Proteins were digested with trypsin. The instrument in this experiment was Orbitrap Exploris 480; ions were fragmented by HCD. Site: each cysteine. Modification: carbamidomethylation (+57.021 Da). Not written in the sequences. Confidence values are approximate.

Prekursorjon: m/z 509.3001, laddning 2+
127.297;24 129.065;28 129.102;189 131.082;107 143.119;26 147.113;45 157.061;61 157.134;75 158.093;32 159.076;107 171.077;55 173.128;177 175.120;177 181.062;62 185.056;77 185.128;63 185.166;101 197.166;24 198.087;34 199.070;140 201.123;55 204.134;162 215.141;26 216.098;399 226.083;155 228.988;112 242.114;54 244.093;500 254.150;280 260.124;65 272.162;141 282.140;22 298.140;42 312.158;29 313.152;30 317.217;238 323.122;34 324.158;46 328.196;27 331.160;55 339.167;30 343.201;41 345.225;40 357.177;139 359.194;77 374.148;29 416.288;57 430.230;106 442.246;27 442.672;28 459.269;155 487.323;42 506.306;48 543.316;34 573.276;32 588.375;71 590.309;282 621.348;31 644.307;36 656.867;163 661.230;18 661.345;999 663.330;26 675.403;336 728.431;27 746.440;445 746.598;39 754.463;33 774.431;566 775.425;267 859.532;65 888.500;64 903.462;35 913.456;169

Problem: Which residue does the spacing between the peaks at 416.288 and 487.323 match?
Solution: The distance between the peaks is 71.035, which fits the residue mass of alanine (A), 71.037.

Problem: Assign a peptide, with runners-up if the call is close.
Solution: ASIASTAVIGK
Match confidence: firm

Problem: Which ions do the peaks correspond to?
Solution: 746.440 y8, 675.403 y7, 254.150 b3-H2O, 317.217 y3, 129.102 y1-H2O, 204.134 y2, 272.162 b3, 159.076 b2, 131.082 a2, 430.230 b5, 359.194 SIAS internal, 588.375 y6, 859.532 y9, 260.124 AST internal, 416.288 y4, 331.160 ASTA internal, 242.114 AST-H2O internal, 147.113 y1, 487.323 y5, 343.201 b4, 728.431 y8-H2O

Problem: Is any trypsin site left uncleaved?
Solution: None were missed.

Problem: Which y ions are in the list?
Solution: y1, y2, y3, y4, y5, y6, y7, y8 and y9.

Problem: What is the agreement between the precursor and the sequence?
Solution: Theoretical m/z = 509.3006, thus error = -0.9 ppm.

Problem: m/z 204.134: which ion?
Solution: m/z 204.134 is y2: the last 2 residues (GK), charge 1+.